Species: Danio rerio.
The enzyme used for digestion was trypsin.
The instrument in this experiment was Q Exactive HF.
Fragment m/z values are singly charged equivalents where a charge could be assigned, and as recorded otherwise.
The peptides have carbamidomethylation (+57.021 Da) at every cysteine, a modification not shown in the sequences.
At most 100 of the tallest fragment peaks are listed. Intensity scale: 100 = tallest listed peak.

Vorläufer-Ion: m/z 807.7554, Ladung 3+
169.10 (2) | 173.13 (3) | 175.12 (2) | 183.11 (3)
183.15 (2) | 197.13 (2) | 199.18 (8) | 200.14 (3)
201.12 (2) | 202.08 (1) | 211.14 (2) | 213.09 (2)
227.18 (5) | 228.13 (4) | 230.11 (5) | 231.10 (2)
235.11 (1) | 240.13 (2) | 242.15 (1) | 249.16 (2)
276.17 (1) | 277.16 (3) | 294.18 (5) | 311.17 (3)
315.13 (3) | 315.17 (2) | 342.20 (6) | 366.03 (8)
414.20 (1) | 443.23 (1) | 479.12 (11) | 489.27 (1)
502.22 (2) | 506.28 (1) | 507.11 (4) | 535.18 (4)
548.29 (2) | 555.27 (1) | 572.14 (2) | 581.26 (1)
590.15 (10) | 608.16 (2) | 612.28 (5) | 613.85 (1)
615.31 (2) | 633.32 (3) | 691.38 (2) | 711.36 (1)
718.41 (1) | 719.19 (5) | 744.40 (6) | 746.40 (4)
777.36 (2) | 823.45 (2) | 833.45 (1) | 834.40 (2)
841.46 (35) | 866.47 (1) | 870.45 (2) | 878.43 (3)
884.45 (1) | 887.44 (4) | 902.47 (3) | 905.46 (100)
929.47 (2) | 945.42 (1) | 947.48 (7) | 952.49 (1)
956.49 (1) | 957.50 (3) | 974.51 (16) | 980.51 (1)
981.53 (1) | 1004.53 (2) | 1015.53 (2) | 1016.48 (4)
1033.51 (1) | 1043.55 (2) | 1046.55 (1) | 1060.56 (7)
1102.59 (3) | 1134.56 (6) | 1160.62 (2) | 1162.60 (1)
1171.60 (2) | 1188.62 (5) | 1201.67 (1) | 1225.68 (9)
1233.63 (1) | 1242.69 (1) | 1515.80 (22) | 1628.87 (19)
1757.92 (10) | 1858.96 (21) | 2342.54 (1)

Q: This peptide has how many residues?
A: The peptide is 22 residues long.

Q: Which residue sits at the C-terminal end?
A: The residue is lysine (K).

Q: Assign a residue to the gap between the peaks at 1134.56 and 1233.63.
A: A difference of 99.07 is observed; it matches valine (V), residue mass 99.07.

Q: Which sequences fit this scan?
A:
1. LLDFGSLSNLQVTQPPVGM(+15.99)NFK	99%

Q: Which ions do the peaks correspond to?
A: 905.46: y8, 841.46: y8-CH4SO, 1858.96: y17-NH3, 199.18: a2, 947.48: b9, 1060.56: b10, 1134.56: y10, 342.20: b3, 744.40: y7-CH4SO, 612.28: y5, 1188.62: b11, 230.11: internal-TQ, 227.18: b2, 294.18: y2, 746.40: b7, 1016.48: y9-NH3, 228.13: internal-NL, 183.11: internal-SL-H2O, 173.13: internal-SL-CO, 200.14: internal-NL-CO, 277.16: y2-NH3, 633.32: b6, 929.47: b9-H2O, 315.17: internal-LSN, 1171.60: b11-NH3, 201.12: internal-SL, 548.29: y5-CH4SO, 1043.55: b10-NH3, 197.13: internal-PV, 615.31: b6-H2O, 1233.63: y11, 1033.51: y9, 276.17: y2-H2O, 833.45: b8, 242.15: internal-LQ, 489.27: b4, 202.08: internal-SN, 555.27: y4, 711.36: y6

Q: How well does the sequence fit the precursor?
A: The mass error is +1.4 ppm, as the calculated m/z is 807.7543.

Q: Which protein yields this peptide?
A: Small ribosomal subunit protein eS17 (zgc:114188, Q5BJA1), residues 108 to 129.

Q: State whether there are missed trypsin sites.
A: Zero missed sites.